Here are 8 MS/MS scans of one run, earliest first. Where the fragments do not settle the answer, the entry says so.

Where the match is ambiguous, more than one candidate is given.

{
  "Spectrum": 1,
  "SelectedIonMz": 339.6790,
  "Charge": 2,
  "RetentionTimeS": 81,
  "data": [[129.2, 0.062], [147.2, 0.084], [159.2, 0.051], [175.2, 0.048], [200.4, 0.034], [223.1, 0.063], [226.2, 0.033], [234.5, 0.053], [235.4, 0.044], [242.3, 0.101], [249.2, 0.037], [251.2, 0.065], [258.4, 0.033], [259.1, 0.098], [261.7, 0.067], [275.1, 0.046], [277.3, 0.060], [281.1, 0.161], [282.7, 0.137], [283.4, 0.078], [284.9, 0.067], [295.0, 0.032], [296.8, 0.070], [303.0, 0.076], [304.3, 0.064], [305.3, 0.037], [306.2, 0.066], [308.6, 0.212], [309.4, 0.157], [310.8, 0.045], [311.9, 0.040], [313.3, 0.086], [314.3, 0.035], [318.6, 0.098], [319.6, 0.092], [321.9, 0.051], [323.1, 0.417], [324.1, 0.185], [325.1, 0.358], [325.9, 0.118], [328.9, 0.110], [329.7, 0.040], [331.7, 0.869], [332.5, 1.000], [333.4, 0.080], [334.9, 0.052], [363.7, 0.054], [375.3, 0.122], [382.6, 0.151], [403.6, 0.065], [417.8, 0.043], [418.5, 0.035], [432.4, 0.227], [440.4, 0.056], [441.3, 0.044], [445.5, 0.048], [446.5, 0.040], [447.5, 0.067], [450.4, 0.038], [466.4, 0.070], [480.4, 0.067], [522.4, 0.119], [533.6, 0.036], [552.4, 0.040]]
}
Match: no confident match

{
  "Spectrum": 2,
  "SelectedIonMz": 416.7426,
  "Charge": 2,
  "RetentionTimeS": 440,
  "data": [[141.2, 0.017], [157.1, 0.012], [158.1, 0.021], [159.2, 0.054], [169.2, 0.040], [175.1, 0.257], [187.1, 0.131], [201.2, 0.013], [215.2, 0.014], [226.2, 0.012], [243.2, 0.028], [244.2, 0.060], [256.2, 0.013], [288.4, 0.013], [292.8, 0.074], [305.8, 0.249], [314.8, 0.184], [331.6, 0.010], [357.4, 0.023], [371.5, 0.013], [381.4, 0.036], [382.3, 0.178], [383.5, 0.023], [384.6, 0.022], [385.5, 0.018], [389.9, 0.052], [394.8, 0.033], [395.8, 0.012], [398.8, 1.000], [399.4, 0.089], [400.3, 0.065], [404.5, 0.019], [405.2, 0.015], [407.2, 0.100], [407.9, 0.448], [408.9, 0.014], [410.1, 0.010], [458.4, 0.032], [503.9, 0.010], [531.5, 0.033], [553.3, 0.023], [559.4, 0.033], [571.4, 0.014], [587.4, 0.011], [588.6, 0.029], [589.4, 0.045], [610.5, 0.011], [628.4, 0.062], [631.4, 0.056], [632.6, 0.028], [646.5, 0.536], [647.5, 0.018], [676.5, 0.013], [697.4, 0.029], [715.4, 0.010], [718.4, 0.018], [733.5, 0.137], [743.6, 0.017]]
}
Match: VSSTTLPK
Reliability: 98%
Identified fragments:
y2: 244.2
y3: 357.4
y4: 458.4
y5: 559.4
y6: 646.5
y7: 733.5
b2: 187.1
b6: 589.4
y6-H2O: 628.4
y6-H2O²⁺: 314.8
b2-H2O: 169.2
a2: 159.2
p-H2O²⁺: 407.9
y6 isotope: 647.5

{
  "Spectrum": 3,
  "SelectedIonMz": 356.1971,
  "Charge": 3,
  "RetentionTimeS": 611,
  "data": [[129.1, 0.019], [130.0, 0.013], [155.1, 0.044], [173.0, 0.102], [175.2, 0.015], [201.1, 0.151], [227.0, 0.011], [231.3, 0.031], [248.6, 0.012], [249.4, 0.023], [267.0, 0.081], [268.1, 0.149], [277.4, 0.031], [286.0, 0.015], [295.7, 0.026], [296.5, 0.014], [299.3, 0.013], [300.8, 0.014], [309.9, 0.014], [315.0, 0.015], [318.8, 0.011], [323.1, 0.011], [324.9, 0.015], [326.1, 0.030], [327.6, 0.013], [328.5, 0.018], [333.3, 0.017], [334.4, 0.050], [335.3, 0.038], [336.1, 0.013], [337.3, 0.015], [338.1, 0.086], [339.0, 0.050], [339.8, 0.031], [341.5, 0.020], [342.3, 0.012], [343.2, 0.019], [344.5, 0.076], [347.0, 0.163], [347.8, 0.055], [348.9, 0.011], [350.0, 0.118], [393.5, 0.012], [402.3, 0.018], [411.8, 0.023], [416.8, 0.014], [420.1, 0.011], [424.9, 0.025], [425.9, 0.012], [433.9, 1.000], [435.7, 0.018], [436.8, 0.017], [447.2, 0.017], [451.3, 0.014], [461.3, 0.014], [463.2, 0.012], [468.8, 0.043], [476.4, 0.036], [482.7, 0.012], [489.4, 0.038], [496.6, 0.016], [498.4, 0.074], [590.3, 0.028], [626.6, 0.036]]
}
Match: AEYIESVKK
Reliability: 45%
Lower-ranked matches: something else (prob. 55%)
Identified fragments:
y4²⁺: 231.3
y5: 590.3
y5²⁺: 295.7
y7²⁺: 433.9
y8²⁺: 498.4
b2: 201.1
b6-H2O²⁺: 338.1
a2: 173.0

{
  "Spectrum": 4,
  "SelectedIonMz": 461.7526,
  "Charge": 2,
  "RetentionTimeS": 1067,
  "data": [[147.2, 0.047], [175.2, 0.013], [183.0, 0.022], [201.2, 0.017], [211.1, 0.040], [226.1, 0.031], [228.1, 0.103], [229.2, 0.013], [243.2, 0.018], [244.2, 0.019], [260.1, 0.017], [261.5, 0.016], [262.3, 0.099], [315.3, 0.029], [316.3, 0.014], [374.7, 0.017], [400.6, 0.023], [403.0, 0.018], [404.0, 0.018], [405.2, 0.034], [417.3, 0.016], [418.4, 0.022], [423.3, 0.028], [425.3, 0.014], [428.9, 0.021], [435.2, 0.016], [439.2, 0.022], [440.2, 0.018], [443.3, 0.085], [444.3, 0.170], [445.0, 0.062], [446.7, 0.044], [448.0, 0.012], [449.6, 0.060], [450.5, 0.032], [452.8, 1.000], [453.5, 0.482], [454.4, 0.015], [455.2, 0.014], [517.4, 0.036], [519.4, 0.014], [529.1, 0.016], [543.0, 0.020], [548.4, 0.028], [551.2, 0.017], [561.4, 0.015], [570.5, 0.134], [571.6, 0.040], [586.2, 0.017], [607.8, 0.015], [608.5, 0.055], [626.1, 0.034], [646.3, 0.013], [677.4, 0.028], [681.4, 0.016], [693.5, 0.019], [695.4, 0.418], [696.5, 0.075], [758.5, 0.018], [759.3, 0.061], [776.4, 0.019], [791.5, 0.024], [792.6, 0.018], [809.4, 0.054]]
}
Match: LNSGQYIK
Reliability: 99%
Identified fragments:
y1: 147.2
y3: 423.3
y5: 608.5
y6: 695.4
y7: 809.4
b2: 228.1
b3: 315.3
y6-H2O: 677.4
y7-H2O: 791.5
b2-NH3: 211.1
b7-NH3: 759.3
p-H2O²⁺: 452.8
y6 isotope: 696.5

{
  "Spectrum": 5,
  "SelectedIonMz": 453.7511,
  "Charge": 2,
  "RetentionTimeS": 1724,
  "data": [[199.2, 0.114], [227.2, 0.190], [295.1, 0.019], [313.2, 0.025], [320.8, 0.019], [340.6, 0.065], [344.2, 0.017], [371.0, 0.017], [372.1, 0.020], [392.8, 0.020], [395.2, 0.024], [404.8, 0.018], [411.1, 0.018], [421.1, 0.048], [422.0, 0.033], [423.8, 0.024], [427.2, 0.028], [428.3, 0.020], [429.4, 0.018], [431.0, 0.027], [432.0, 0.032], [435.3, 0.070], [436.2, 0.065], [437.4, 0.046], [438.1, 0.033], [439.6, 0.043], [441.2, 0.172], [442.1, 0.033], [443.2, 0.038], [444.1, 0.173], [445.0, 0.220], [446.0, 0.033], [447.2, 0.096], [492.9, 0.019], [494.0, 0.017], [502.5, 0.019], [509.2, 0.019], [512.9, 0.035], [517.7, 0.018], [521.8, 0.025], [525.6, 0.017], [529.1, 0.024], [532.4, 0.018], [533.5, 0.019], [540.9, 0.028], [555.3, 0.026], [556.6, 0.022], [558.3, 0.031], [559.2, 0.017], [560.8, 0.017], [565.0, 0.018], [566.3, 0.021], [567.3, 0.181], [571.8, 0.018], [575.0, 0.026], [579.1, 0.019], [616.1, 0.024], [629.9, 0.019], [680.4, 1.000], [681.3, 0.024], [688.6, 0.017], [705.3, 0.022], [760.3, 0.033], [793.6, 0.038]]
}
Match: unidentified

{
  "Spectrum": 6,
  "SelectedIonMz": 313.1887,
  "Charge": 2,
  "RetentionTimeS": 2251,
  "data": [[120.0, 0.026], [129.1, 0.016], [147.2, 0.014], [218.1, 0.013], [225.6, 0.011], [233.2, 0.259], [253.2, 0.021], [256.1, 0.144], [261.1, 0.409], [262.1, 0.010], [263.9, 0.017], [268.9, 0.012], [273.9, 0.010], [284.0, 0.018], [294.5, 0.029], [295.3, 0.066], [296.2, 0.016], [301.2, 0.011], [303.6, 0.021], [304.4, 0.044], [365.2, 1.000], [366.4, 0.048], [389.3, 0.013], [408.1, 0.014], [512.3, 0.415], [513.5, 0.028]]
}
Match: no peptide assigned

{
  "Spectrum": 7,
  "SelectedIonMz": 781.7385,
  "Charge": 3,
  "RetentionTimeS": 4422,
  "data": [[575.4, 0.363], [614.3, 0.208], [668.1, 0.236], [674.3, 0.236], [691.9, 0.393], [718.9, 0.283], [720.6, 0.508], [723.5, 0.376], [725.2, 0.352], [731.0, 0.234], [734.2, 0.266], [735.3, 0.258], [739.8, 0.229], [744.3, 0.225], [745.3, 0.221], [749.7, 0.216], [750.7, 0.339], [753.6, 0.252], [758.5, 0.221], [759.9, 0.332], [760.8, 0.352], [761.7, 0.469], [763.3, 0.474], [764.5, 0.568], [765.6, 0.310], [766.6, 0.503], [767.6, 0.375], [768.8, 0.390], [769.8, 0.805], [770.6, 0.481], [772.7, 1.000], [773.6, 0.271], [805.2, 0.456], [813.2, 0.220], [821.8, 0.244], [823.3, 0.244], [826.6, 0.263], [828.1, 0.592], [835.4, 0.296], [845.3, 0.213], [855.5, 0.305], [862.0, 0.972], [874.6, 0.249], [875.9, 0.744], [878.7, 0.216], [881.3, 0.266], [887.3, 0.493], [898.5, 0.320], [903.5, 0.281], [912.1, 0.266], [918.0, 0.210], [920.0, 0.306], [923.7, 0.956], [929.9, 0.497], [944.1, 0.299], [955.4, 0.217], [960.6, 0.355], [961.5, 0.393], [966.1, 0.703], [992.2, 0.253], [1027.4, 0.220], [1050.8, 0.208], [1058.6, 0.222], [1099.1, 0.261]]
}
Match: NLNAPQFIENQISVTVDQNAK
Reliability: 90%
Identified fragments:
y5: 575.4
y6: 674.3
y8: 874.6
y9: 961.5
y13²⁺: 723.5
y17²⁺: 966.1
y19²⁺: 1058.6
b8: 898.5
b9: 1027.4
b12²⁺: 691.9
b15²⁺: 835.4
b20²⁺: 1099.1

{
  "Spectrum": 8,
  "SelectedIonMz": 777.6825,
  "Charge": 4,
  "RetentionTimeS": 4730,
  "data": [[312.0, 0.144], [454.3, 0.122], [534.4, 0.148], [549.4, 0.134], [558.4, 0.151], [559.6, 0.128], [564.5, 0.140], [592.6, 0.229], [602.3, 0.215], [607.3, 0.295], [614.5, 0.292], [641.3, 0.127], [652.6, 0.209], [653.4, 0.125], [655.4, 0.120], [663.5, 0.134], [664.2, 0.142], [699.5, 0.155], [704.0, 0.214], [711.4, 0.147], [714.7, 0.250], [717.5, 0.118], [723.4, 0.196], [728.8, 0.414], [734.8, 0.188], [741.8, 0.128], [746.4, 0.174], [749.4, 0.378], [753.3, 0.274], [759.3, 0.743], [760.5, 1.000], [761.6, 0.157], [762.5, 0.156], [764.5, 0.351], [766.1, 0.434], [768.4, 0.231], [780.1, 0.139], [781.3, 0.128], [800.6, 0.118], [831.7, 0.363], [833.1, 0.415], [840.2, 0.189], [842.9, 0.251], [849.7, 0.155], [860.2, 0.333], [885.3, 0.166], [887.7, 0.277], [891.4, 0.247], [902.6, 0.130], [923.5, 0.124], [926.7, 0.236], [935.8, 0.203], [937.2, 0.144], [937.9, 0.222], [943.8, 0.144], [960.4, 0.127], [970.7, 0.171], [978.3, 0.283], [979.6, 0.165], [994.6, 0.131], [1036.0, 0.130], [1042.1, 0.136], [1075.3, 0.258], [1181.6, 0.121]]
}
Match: no confident match

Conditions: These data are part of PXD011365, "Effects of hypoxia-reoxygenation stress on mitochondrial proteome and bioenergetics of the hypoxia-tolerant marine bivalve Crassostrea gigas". The sample derives from Magallana gigas. Enzymatic digestion was performed using trypsin. Precursor fragmentation: CID. Fragment masses are of low resolution, good to about 0.5 m/z.